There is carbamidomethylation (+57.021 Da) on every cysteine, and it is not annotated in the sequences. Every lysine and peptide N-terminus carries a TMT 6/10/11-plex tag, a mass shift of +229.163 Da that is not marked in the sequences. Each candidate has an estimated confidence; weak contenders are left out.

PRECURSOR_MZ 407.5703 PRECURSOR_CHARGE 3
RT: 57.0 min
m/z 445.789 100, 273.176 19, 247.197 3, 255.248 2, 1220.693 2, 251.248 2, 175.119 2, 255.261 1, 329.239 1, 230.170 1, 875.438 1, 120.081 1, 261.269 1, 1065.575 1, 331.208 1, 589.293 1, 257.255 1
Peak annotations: 175.119 (y1 +R), 331.208 (y3 +GV), 589.293 (y5 +EE), 329.239 (b1 +V), 875.438 (y7-NH3), 1220.693 (precursor), 120.081 (immonium F), 230.170 (whole tag)
Sequence: VFREEGVR (prob. 90%)
Mass error: +1.2 ppm
Bonds covered: 4 of 7
Source protein: Mitochondrial dicarboxylate carrier (A0A3Q2D7N2)
Location: 150-157
Precursor neutral mass: 1219.689 Da
Order not shown by the fragments: F2-R3, G6-V7

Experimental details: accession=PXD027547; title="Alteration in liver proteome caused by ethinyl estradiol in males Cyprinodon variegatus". The sample comes from Cyprinodon variegatus. The sample: run type: fraction series; material: liver; sex: male; TMT mix: 5 ethinyl estradiol 100 ng/L pools and 5 solvent control (DMSO) pools; time: 7 days exposure. The protease used was trypsin. MS used: LTQ Orbitrap Elite.